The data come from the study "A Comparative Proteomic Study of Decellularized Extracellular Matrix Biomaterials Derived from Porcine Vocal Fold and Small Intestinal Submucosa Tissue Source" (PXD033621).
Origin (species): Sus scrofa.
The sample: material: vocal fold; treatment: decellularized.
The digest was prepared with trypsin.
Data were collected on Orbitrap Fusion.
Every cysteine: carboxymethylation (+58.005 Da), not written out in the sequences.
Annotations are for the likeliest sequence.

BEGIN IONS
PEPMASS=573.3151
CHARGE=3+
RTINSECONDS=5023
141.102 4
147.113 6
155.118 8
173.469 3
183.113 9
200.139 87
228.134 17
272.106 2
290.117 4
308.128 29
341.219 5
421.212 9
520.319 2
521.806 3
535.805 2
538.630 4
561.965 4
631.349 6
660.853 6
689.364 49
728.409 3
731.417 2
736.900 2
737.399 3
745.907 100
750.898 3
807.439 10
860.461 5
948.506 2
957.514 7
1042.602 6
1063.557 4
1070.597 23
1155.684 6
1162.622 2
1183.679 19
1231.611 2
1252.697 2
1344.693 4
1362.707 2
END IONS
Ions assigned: 147.113 y1, 200.139 a2, 228.134 b2, 290.117 y2-H2O, 308.128 y2, 341.219 b3, 421.212 y3, 631.349 y5, 660.853 y11++, 689.364 y12++, 736.900 y13-H2O++, 737.399 y13-NH3++, 745.907 y13++, 1063.557 y8, 1162.622 y9
Top candidate: NILGGTVFREPIICK
Conf.: firm, 99%
Intensity explained: 71%